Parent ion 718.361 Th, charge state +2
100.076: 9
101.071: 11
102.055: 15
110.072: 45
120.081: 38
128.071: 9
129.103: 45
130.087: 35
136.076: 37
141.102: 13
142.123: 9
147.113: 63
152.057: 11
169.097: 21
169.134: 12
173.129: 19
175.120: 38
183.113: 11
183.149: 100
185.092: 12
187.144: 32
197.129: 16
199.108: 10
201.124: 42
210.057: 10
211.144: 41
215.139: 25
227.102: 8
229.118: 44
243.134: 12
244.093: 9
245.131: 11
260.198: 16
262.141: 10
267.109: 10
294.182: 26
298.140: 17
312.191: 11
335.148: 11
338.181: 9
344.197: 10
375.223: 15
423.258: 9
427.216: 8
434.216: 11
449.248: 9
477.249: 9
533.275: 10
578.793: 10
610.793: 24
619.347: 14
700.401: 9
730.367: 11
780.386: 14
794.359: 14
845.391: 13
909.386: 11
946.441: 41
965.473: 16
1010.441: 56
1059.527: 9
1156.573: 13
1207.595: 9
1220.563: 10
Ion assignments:
147.113 y1 +K
260.198 y2 +L
423.258 y3 +Y
780.386 y7
965.473 y9 +NA
1207.595 y11 +LE
229.118 b2 +VE
129.103 y1-H2O
130.087 y1-NH3
201.124 a2
102.055 imm(E)
136.076 imm(Y)
Putative peptide: VELENAGNGEYLK
Reliability: probable
Other contenders: ITPITDNM(+15.99)VVC(+57.02)R selected as M+1 (unlikely)
More than one peptide fits the precursor and some of the fragments.
PTMs: none
Calculated mass: 1434.6991 Da
Explained intensity: 27%
Backbone bonds with an ion: 6 of 12
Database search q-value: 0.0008
From protein: Calponin-homology (CH) domain-containing protein (cpt-2, G5ECS9)
Protein positions: 298-310
Protein's organism: Caenorhabditis elegans
Precursor neutral mass: 1434.707 Da

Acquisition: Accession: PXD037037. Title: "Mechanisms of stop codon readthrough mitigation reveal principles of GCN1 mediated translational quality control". Species in the dataset: Caenorhabditis elegans and Homo sapiens. Peptides were generated by digestion with trypsin. MS2 spectra: HCD, acquired on Q Exactive HF.